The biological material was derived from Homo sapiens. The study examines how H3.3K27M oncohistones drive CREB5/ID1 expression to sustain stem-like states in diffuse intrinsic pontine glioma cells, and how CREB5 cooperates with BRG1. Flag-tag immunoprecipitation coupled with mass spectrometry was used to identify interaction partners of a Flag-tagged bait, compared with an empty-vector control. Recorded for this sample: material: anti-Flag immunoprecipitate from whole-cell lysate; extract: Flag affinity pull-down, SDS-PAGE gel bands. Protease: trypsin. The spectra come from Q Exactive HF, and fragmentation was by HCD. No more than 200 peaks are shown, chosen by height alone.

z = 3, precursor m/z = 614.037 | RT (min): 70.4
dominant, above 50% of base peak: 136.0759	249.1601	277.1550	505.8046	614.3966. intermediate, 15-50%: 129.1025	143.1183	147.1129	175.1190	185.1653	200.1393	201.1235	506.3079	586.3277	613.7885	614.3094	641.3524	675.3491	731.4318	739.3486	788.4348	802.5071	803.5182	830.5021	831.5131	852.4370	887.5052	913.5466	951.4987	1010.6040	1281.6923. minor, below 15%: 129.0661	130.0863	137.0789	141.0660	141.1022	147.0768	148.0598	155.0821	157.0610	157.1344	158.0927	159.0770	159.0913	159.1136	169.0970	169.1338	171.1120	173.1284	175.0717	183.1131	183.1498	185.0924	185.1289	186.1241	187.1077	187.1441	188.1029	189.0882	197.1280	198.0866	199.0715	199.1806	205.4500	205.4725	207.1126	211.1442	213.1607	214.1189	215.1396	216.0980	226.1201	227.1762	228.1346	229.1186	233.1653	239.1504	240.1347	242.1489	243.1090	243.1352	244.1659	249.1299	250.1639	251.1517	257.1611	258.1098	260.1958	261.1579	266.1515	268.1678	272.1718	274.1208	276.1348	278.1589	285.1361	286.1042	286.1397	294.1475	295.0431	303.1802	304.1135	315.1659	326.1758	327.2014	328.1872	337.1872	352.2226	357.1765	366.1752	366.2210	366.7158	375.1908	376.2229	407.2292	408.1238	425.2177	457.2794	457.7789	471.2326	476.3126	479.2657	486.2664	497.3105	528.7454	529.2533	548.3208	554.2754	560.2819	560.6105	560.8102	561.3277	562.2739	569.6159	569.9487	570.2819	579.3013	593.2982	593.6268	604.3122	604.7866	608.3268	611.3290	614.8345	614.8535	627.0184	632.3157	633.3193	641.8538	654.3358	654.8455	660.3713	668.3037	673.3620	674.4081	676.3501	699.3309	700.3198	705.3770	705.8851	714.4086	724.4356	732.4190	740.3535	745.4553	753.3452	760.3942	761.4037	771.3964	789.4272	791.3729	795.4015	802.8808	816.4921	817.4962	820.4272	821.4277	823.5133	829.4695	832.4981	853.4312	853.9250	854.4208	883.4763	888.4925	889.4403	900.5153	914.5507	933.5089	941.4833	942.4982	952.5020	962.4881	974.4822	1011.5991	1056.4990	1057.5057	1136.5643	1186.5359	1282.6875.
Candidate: (+57.02)-GLLRPHVPPAAITTLAR (prob. 65%); else anything else (prob. 35%)
Ion assignments: 175.1190 [y1] | 561.3277 [y5] | 674.4081 [y6] | 745.4553 [y7] | 816.4921 [y8] | 913.5466 [y9] | 457.2794 [y9^2] | 1010.6040 [y10] | 505.8046 [y10^2] | 228.1346 [b2] | 497.3105 [b4] | 249.1601 [b4^2] | 731.4318 [b6] | 366.2210 [b6^2] | 830.5021 [b7] | 548.3208 [b10^2] | 158.0927 [y1-17] | 714.4086 [b6-17] | 732.4190 [b14-18^2] | 200.1393 [a2] | 802.5071 [a7] | 240.1347 [internal PAA] | 266.1515 [internal PPA] | 337.1872 [internal PPAA] | 457.7789 [y9^2+i] | 506.3079 [y10^2+i] | 817.4962 [y8+i] | 831.5131 [b7+i] | 914.5507 [y9+i] | 1011.5991 [y10+i]